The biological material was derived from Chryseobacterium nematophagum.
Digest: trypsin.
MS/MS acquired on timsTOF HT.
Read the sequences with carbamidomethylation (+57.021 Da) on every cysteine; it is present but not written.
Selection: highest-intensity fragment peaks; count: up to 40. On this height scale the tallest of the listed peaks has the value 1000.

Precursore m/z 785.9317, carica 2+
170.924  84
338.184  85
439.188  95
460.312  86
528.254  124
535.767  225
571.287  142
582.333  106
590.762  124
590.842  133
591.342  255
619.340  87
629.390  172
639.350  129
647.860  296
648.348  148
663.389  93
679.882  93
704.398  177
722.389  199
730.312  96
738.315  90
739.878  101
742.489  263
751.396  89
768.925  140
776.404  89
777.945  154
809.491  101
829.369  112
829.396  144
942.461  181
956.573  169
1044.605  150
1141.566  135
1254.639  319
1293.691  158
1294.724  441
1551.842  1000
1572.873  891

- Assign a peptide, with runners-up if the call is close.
  YLGGHSDVIAGALVAK (prob. 99%)

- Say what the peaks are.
  1294.724  y14
1254.639  b13
647.860  y14 2+
742.489  y8
535.767  b11 2+
942.461  b9
704.398  y15 2+
629.390  y7
956.573  y10
829.396  b8
571.287  b12 2+
1141.566  b12
590.842  y12 2+
639.350  y14-NH3 2+
528.254  b5
582.333  y12-NH3 2+
730.312  b7
619.340  y13 2+